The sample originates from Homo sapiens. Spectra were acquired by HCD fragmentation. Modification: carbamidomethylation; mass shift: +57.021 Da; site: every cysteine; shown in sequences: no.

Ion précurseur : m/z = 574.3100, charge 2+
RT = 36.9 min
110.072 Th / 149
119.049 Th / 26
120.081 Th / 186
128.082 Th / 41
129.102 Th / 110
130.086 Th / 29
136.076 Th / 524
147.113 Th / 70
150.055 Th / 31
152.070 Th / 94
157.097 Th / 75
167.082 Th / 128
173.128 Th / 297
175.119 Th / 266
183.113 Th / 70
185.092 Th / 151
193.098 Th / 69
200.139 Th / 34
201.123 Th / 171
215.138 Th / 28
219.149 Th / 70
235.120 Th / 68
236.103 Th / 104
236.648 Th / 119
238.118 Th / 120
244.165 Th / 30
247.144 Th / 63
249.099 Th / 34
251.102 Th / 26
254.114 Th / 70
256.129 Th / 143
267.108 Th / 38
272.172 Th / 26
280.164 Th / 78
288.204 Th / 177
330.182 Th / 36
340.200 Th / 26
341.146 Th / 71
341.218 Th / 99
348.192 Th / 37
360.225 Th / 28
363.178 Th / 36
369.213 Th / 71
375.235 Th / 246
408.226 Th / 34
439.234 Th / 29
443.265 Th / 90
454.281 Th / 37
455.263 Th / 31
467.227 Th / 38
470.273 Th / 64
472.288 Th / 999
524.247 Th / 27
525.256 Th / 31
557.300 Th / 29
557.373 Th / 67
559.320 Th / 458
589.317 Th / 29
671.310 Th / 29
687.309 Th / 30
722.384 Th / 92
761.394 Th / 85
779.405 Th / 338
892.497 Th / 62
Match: PSALGYSPSLR (0.99)
Formula: C51H82N14O16 | Calculated mass: 1146.6033 Da | Matched intensity: 69% | From protein: LLGL scribble cell polarity complex component 2 (LLGL2, Q6P1M3) | Stretches of unproven order: P1-S2
Assigned peaks:
136.076 immonium Y
157.097 a2
167.082 b2-H2O
173.128 internal SL-CO
175.119 y1
183.113 internal SL-H2O
185.092 b2
201.123 internal SL
238.118 b3-H2O
251.102 internal YS
256.129 b3
280.164 y5(2+)
288.204 y2
341.218 a4
369.213 b4
375.235 y3
408.226 b5-H2O
454.281 y4-H2O
455.263 y4-NH3
472.288 y4
559.320 y5
722.384 y6
761.394 y7-H2O
779.405 y7
892.497 y8